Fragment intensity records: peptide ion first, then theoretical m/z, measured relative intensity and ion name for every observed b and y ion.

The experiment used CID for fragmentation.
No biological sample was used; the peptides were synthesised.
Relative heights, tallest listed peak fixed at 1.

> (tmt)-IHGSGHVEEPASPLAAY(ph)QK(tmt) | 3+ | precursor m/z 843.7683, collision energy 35
341.198; I=0.010 [b(5)++]
343.254; I=0.030 [b(1)]
374.186; I=0.020 [y(3)++]
376.276; I=0.290 [y(1)]
409.704; I=0.150 [y(4)++]
445.223; I=0.160 [y(5)++]
459.261; I=0.120 [b(7)++]
480.313; I=0.090 [b(2)]
501.765; I=0.050 [y(6)++]
504.334; I=0.170 [y(2)]
523.783; I=0.130 [b(8)++]
537.335; I=0.080 [b(3)]
550.291; I=0.350 [y(7)++]
588.304; I=0.730 [b(9)++]
593.807; I=0.060 [y(8)++]
624.367; I=0.090 [b(4)]
629.326; I=0.080 [y(9)++]
636.830; I=0.290 [b(10)++]
672.349; I=0.400 [b(11)++]
677.852; I=0.520 [y(10)++]
681.388; I=0.130 [b(5)]
715.865; I=0.310 [b(12)++]
742.373; I=0.170 [y(11)++]
747.364; I=0.280 [y(3)]
764.391; I=0.240 [b(13)++]
806.895; I=0.460 [y(12)++]
818.447; I=0.870 [b(6)]
820.933; I=1.000 [b(14)++]
856.452; I=0.230 [b(15)++]
889.438; I=0.430 [y(5)]
891.970; I=0.180 [b(16)++]
917.515; I=0.230 [b(7)]
924.958; I=0.070 [y(14)++]
953.469; I=0.040 [y(15)++]
996.985; I=0.060 [y(16)++]
1002.522; I=0.160 [y(6)]
1013.485; I=0.140 [b(17)++]
1025.496; I=0.100 [y(17)++]
1046.558; I=0.130 [b(8)]
1077.515; I=0.140 [b(18)++]
1094.025; I=0.160 [y(18)++]
1099.575; I=0.620 [y(7)]
1175.601; I=0.550 [b(9)]
1186.607; I=0.410 [y(8)]
1257.644; I=0.060 [y(9)]
1272.653; I=0.010 [b(10)]
1343.691; I=0.070 [b(11)]
1354.697; I=0.190 [y(10)]
1430.723; I=0.070 [b(12)]
1483.740; I=0.020 [y(11)]
1527.775; I=0.030 [b(13)]
1612.782; I=0.020 [y(12)]
1640.859; I=0.010 [b(14)]

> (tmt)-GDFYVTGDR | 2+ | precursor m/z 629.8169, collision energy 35
274.145; I=0.040 [y(5)++]
287.192; I=0.050 [b(1)]
347.167; I=0.020 [y(3)]
402.219; I=0.650 [b(2)]
429.211; I=0.010 [y(7)++]
448.215; I=0.070 [y(4)]
547.283; I=0.080 [y(5)]
549.287; I=0.120 [b(3)]
710.347; I=0.090 [y(6)]
712.350; I=0.520 [b(4)]
811.419; I=0.540 [b(5)]
857.415; I=0.820 [y(7)]
912.466; I=0.210 [b(6)]
969.488; I=0.080 [b(7)]
972.442; I=0.060 [y(8)]
1084.515; I=1.000 [b(8)]

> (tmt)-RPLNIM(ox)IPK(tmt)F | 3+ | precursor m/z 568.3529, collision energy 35
310.702; I=0.091 [y(3)++]
355.729; I=0.091 [b(4)++]
412.271; I=0.091 [b(5)++]
485.789; I=0.636 [b(6)++]
542.331; I=0.364 [b(7)++]
620.397; I=1.000 [y(3)]
733.481; I=0.182 [y(4)]

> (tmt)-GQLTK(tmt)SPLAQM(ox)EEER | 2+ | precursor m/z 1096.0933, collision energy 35
433.204; I=0.053 [y(3)]
511.235; I=0.026 [y(8)++]
528.334; I=0.105 [b(3)]
562.247; I=0.079 [y(4)]
709.282; I=0.105 [y(5)]
741.956; I=0.026 [b(10)++]
781.906; I=0.105 [y(11)++]
832.430; I=0.105 [y(12)++]
837.341; I=0.316 [y(6)]
879.995; I=0.132 [b(12)++]
888.972; I=0.105 [y(13)++]
908.378; I=0.132 [y(7)]
953.001; I=0.053 [y(14)++]
986.640; I=1.000 [b(5)]
1009.037; I=0.526 [b(14)++]
1021.462; I=0.763 [y(8)]
1073.672; I=0.474 [b(6)]
1118.515; I=0.105 [y(9)]
1205.547; I=0.184 [y(10)]
1283.809; I=0.132 [b(8)]
1354.846; I=0.237 [b(9)]
1482.904; I=0.158 [b(10)]
1562.805; I=0.105 [y(11)]
1629.940; I=0.053 [b(11)]
1663.852; I=0.079 [y(12)]
1776.936; I=0.026 [y(13)]
1888.025; I=0.158 [b(13)]